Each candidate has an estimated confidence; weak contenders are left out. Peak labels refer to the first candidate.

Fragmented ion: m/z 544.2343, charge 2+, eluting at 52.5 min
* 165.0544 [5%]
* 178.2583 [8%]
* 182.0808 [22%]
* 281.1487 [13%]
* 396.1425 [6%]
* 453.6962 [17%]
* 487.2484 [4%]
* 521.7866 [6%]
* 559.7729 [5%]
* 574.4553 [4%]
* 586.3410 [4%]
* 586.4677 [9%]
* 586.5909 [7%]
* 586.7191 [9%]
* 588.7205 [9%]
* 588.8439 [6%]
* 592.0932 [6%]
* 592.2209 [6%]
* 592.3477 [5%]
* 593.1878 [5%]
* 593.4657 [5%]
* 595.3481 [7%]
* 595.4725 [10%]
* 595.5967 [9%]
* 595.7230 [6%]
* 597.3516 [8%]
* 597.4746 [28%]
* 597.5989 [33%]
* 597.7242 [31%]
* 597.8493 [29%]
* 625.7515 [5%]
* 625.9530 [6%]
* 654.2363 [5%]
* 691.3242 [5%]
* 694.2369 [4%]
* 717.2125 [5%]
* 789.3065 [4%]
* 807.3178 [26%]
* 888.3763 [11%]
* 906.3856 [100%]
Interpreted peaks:
ion	m/z
y1 +Y	182.0808
y2 +V	281.1487
b5	593.1878
b6 +T	694.2369
b7 +L	807.3178
b8 +V	906.3856
b7-H2O	789.3065
b8-H2O	888.3763
Best match: DSDM(ox)QTLVY (confidence 99%)
Calculated monoisotopic mass: 1086.4539 Da
Mass error: +0.1 ppm
Share of listed intensity explained: 38%
Backbone bonds with an ion: 4 of 8
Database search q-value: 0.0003
From protein: Vacuolar protein sorting-associated protein 51 homolog (VPS51, Q9UID3)
Neutral mass: 1086.454 Da
Order not shown by the fragments: D1-Q5

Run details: The sample originates from Homo sapiens. Experimental condition: material: brain tumor tissue; clinical group: medulloblastoma; extract: HLA class I immunoprecipitation (W6/32). No digest: the peptides were measured without adding a protease. Acquired on Orbitrap Fusion Lumos with CID.